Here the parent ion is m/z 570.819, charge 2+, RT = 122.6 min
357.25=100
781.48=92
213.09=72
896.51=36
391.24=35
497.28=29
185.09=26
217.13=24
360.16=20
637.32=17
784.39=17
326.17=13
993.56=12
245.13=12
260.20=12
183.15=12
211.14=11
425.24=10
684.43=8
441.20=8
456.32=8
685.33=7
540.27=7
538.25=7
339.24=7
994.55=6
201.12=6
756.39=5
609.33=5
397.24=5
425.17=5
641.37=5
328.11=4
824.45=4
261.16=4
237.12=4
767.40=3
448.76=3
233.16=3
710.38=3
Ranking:
#1 FPDPDLVPLK (confident, 99%)
Modifications: none | Monoisotopic mass: 1139.6227 Da | Bond coverage: 7 of 9 | Taxon: Aquifex aeolicus | Termini: one end was not made by the enzyme
Assigned peaks: y3 at 357.25; y7 at 781.48; int PD at 213.09; y8 at 896.51; y7++ at 391.24; y9++ at 497.28; int PD-CO at 185.09; a2 at 217.13; b3 at 360.16; int PDPDLV at 637.32; b7 at 784.39; int PDL at 326.17; y9 at 993.56; b2 at 245.13; y2 at 260.20; int PL-CO at 183.15; int PL at 211.14; int PDLV at 425.24; y6 at 684.43; int DPDL at 441.20; y4 at 456.32; int PDPDL at 538.25; y3-H2O at 339.24; a7 at 756.39; int PDPD at 425.17; int DPD at 328.11; y8++ at 448.76

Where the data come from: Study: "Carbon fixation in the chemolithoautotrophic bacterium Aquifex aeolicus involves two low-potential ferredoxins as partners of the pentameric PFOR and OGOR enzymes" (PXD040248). Species of origin: Aquifex aeolicus. Conditions of this sample: strain: VF5; material: cells; medium: SME mineral medium with thiosulfate under H2/CO2; time: late exponential phase; extract: total protein extract (5% SDS), S-Trap digestion. Proteins were subjected to digestion with trypsin. MS instrument: Q Exactive | fragmentation: HCD.